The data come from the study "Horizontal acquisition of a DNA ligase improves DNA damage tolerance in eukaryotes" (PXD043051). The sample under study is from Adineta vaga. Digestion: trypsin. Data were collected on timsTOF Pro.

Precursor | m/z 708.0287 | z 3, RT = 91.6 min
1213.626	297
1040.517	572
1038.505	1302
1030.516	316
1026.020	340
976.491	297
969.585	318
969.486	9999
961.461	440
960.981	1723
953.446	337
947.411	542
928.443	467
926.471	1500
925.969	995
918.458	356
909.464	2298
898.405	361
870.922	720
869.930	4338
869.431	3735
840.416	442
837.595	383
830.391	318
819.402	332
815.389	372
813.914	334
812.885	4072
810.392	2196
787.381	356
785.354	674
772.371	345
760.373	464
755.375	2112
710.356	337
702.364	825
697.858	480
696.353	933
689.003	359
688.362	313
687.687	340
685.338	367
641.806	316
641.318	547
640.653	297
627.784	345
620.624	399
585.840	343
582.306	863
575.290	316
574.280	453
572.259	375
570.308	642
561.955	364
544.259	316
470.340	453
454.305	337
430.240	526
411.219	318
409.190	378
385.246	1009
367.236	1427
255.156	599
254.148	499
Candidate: AISLLDDLDKEVNNYIMR
Estimated probability: 99%
Modified residues: none
Chemical formula: C92H152N24O31S
Calculated mass: 2121.0776 Da
Precursor error: -6.3 ppm
Bond coverage: 13 of 17
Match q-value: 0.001
Measured neutral mass: 2121.064 Da
Specificity: one end was not made by the enzyme
Residues the ladder does not order: D9-K10, Y15-R18
Identified fragments: 254.15 b3-H2O | 367.24 b4-H2O | 385.25 b4 | 575.29 y9-NH3^2 | 582.31 y4 | 641.32 y10^2 | 696.35 y5 | 697.86 y11^2 | 702.36 p-NH3^3 | 755.38 y12^2 | 810.39 y6 | 812.89 y13^2 | 869.43 y14^2 | 869.93 y14^2 M+1 | 909.46 y7 | 925.97 y15^2 | 926.47 y15^2 M+1 | 960.98 y16-NH3^2 | 969.49 y16^2 | 1026.02 y17^2 | 1038.51 y8 | 1213.63 b11